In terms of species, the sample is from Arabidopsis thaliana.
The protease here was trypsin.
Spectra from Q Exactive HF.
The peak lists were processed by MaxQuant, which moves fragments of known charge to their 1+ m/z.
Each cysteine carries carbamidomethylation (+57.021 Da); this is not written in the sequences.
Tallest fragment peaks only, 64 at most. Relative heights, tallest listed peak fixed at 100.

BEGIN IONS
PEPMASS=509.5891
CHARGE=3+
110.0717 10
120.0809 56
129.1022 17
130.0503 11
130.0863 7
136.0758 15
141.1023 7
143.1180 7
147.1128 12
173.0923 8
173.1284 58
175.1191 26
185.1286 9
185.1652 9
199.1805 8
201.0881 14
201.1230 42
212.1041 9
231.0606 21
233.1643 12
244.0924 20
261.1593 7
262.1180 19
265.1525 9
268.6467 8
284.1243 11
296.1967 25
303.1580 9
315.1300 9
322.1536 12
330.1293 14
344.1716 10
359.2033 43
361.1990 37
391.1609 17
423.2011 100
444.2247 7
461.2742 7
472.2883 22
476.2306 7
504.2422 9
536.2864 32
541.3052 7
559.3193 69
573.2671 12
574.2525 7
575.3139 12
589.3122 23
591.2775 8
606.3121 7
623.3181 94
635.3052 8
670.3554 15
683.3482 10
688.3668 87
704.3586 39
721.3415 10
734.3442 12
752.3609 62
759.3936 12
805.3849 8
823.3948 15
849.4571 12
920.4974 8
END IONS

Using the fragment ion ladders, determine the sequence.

The precursor is at m/z 509.5891, its charge is 3+, and its neutral mass is 1525.745 Da.

With water plus a proton (19.018) as the starting point, the y ladder from the C-terminus reads:
y1 175.1191: +156.1013 = R
y2 322.1536: +147.0345 = M(+15.99)
y3 423.2011: +101.0475 = T
y4 536.2864: +113.0853 = L/I
y5 623.3181: +87.0317 = S
y6 752.3609: +129.0428 = E
y7 823.3948: +71.0339 = A
Subtracting the last y ion from MH+: 703.36 = residues left unassigned

b series, reading in from the N-terminus, initial value a proton (1.007):
b2 201.1230: +200.1157 = a gap that could be L/I + S, or T + V
b4 461.2742: +260.1512 = a gap that could be F + L/I
b5 575.3139: +114.0397 = N
b6 704.3586: +129.0447 = E

From these steps alone: <gap 200.1157><gap 260.1512>NEAESLTM[+15.9949]R. Leu and Ile weigh the same, so both are written L.

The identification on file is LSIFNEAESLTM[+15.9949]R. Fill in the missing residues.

200.1157 Da is LS, whose residues add up to 200.116.
260.1512 Da is IF, whose residues add up to 260.152.
Total: 1525.745 Da calculated, 1525.745 Da from the precursor.

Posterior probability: 99%
Fragment assignments: Imm-F at 120.08; internal-EA-CO at 173.09; a2 at 173.13; y1 at 175.12; internal-EA at 201.09; b2 at 201.12; y3^2 at 212.10; internal-IF-CO at 233.16; internal-NE at 244.09; internal-IF at 261.16; internal-FN at 262.12; y4^2 at 268.65; b3-H2O at 296.20; y5-H2O^2 at 303.16; internal-NEA at 315.13; y2 at 322.15; internal-EAE at 330.13; y3-CH4SO at 359.20; internal-FNE at 391.16; y3 at 423.20; b4 at 461.27; y4-CH4SO at 472.29; internal-IFNE at 504.24; y4 at 536.29; y5-CH4SO at 559.32; b5 at 575.31; y5 at 623.32; b6 at 704.36; y6-H2O at 734.34; y6 at 752.36; y7-CH4SO at 759.39; y7-H2O at 805.38; y7 at 823.39